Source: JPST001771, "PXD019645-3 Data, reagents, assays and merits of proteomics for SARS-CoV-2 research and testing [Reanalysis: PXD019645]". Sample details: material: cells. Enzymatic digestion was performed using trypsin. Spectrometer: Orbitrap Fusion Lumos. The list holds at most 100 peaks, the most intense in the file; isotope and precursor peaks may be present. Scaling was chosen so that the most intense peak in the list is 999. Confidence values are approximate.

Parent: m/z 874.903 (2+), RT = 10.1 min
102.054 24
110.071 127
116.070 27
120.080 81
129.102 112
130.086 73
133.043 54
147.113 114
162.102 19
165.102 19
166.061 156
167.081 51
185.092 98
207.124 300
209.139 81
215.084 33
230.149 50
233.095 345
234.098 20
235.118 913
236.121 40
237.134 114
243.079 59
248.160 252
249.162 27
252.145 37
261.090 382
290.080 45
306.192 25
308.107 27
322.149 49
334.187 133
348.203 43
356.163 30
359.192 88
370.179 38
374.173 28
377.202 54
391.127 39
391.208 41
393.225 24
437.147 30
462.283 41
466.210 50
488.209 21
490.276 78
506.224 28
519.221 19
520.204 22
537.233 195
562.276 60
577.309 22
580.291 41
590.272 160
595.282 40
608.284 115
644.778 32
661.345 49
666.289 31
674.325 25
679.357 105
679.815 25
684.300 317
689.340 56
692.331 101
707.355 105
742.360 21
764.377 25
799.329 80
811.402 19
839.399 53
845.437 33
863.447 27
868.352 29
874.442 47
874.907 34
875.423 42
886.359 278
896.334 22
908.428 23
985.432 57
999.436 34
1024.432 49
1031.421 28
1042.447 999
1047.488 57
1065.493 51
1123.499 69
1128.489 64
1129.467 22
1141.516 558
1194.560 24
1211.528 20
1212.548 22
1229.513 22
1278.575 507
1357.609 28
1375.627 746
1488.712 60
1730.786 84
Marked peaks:
147.113: y(1)
248.160: y(2)
377.202: y(3)
537.233: y(4)
684.300: y(5)
799.329: y(6)
886.359: y(7)
985.432: y(8)
1042.447: y(9)
1141.516: y(10)
1278.575: y(11)
1375.627: y(12)
1488.712: y(13)
261.090: b(2)
374.173: b(3)
608.284: b(5)
707.355: b(6)
764.377: b(7)
863.447: b(8)
1065.493: b(10)
129.102: y(1)-H2O
130.086: y(1)-NH3
230.149: y(2)-H2O
359.192: y(3)-H2O
519.221: y(4)-H2O
520.204: y(4)-NH3
666.289: y(5)-H2O
868.352: y(7)-H2O
1024.432: y(9)-H2O
1123.499: y(10)-H2O
1357.609: y(12)-H2O
243.079: b(2)-H2O
356.163: b(3)-H2O
590.272: b(5)-H2O
689.340: b(6)-H2O
845.437: b(8)-H2O
1047.488: b(10)-H2O
1194.560: b(11)-H2O
102.054: a(1)
233.095: a(2)
580.291: a(5)
679.357: a(6)
874.907: prec(2+)
207.124: int. PH-CO
209.139: int. HV-CO
235.118: int. PH
237.134: int. HV
290.080: int. C(+57.02)E
308.107: int. FC(+57.02)
334.187: int. PHV
348.203: int. LPH
391.127: int. C(+57.02)ET
391.208: int. PHVG
393.225: int. HVGV
437.147: int. FC(+57.02)E
490.276: int. PHVGV
577.309: int. PHVGVS
110.071: immonium H
120.080: immonium F
133.043: immonium C(cam)
234.098: a(2) M+1
236.121: int. PH M+1
249.162: y(2) M+1
Candidate peptides: {"EMLPHVGVSDFC(+57.02)ETK": "99%"}
Mods: carbamidomethylation on C12
Calculated mass: 1747.7909 Da
Matched intensity: 85%
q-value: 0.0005